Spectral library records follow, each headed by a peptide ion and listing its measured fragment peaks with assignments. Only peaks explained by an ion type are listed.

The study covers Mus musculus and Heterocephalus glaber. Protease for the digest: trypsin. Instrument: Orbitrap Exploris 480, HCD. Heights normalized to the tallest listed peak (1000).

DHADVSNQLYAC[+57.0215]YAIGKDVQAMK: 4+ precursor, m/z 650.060
110.071 / 228 (immonium H)
129.103 / 205 (y1-H2O)
130.086 / 156 (y1-NH3)
133.042 / 211 (immonium C(cam))
136.076 / 856 (immonium Y)
147.113 / 251 (y1)
184.073 / 111 (SN-H2O internal)
202.084 / 127 (SN internal)
232.075 / 176 (AC[+57.0215] internal)
235.108 / 154 (YA internal)
253.094 / 356 (b2)
278.155 / 168 (y2)
304.129 / 344 (b6-H2O(2+))
349.190 / 190 (y3)
361.150 / 190 (b7-H2O(2+))
370.154 / 256 (b7(2+))
395.140 / 858 (YAC[+57.0215] internal)
425.669 / 114 (b8-NH3(2+))
434.179 / 144 (b8(2+))
434.684 / 148 (b8(2+) M+1)
439.160 / 771 (b4)
477.247 / 111 (y4)
510.230 / 232 (a5)
530.799 / 120 (y10(2+))
538.225 / 962 (b5)
576.312 / 192 (y5)
607.246 / 517 (b6-H2O)
612.329 / 128 (y11(2+))
625.254 / 466 (b6)
691.349 / 170 (y6)
692.342 / 583 (y12(2+))
727.863 / 817 (y13(2+))
739.300 / 333 (b7)
809.388 / 856 (y14(2+))
819.443 / 203 (y7)
850.339 / 305 (b8-NH3)
865.932 / 116 (y15(2+))
866.439 / 237 (y15(2+) M+1)
867.357 / 675 (b8)
876.460 / 1000 (y8)
980.440 / 142 (b9)
989.553 / 503 (y9)
1060.596 / 548 (y10)
1223.649 / 251 (y11)
How sure: high

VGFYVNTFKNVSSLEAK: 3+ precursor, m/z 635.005
120.081 / 1000 (immonium F)
129.103 / 498 (a2)
130.087 / 97 (y1-NH3)
136.076 / 640 (immonium Y)
147.114 / 149 (y1)
157.097 / 165 (b2)
201.124 / 118 (y2-NH3)
216.099 / 84 (NT internal)
218.151 / 280 (y2)
283.145 / 212 (FY-CO internal)
304.167 / 115 (b3)
311.140 / 163 (FY internal)
315.167 / 100 (VNT internal)
329.183 / 123 (y3-H2O)
368.163 / 218 (GFY internal)
467.231 / 70 (b4)
547.309 / 96 (y5)
660.357 / 75 (y12-H2O(2+))
660.848 / 73 (y12-NH3(2+))
669.361 / 154 (y12(2+))
718.895 / 179 (y13(2+))
733.404 / 81 (y7)
800.422 / 219 (y14(2+))
800.921 / 246 (y14(2+) M+1)
847.459 / 241 (y8)
873.946 / 79 (y15(2+))
893.959 / 81 (y16-NH3(2+))
902.462 / 279 (y16(2+))
975.554 / 238 (y9)
1122.615 / 119 (y10)
1223.661 / 101 (y11)
1337.706 / 172 (y12)
How sure: high